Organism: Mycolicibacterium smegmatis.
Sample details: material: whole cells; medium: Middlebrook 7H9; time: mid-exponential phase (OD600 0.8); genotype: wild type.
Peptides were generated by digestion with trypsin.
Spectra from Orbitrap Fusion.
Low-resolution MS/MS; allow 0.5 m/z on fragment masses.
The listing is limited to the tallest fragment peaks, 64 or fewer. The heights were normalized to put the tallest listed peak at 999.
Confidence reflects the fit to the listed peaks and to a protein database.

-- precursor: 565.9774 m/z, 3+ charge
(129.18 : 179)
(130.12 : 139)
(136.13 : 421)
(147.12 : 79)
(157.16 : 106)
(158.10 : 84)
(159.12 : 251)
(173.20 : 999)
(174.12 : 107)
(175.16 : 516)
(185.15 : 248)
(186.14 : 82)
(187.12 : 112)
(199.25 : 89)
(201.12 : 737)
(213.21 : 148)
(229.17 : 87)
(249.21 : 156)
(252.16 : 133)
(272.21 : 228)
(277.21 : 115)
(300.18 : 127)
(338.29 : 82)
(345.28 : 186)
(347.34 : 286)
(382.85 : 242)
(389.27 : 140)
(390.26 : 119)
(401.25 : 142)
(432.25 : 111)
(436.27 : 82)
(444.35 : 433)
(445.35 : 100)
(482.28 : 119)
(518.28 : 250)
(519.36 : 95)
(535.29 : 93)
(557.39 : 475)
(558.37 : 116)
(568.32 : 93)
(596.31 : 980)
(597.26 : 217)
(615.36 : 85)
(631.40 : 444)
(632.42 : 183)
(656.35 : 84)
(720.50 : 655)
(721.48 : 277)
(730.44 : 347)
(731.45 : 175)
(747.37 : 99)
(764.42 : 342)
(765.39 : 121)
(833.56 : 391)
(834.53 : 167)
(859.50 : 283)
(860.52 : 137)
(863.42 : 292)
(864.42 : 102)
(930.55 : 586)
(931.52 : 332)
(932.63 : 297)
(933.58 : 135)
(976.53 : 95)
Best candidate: NHTENPAVIYLVAVR (confidence 0.99)
PTMs: none
Explained intensity: 53%
Cleavages seen: 11 of 14
Ion assignments:
| m/z | ion |
|---|---|
| 175.16 | y1 |
| 345.28 | y3 |
| 173.20 | y3(2+) |
| 444.35 | y4 |
| 557.39 | y5 |
| 720.50 | y6 |
| 833.56 | y7 |
| 252.16 | b2 |
| 482.28 | b4 |
| 596.31 | b5 |
| 347.34 | b6(2+) |
| 764.42 | b7 |
| 382.85 | b7(2+) |
| 863.42 | b8 |
| 432.25 | b8(2+) |
| 976.53 | b9 |
| 157.16 | y1-H2O |
| 568.32 | a5 |
| 136.13 | imm(Y) |
| 445.35 | y4 M+1 |
| 558.37 | y5 M+1 |
| 597.26 | b5 M+1 |
| 721.48 | y6 M+1 |
| 765.39 | b7 M+1 |
| 834.53 | y7 M+1 |
| 864.42 | b8 M+1 |